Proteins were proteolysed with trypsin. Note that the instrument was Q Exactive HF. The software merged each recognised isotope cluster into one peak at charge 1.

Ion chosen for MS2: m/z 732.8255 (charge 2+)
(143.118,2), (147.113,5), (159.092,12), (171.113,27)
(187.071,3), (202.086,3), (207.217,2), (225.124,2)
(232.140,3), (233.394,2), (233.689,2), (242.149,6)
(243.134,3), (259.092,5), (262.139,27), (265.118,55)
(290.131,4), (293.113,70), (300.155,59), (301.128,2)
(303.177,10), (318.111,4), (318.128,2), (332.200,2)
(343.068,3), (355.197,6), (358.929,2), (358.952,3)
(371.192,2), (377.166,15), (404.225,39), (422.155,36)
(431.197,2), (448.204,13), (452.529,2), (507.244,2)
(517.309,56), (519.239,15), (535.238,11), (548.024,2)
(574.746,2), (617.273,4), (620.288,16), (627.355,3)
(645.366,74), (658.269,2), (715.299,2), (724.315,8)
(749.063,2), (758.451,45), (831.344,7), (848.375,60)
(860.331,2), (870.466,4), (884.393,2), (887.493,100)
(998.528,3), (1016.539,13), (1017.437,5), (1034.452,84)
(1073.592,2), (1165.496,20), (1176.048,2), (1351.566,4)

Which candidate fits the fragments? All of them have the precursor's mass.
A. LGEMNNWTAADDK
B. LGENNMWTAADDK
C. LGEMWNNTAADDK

C.

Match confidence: near certain
Marked peaks: 143.118 a2 | 147.113 y1 | 159.092 immonium W | 171.113 b2 | 262.139 y2 | 300.155 b3 | 318.111 GEM internal | 377.166 y3 | 431.197 b4 | 448.204 y4 | 519.239 y5 | 617.273 b5 | 620.288 y6 | 724.315 precursor-NH3++ | 831.344 y8-NH3 | 848.375 y8 | 1017.437 b9 | 1034.452 y9 | 1165.496 y10 | 1351.566 y12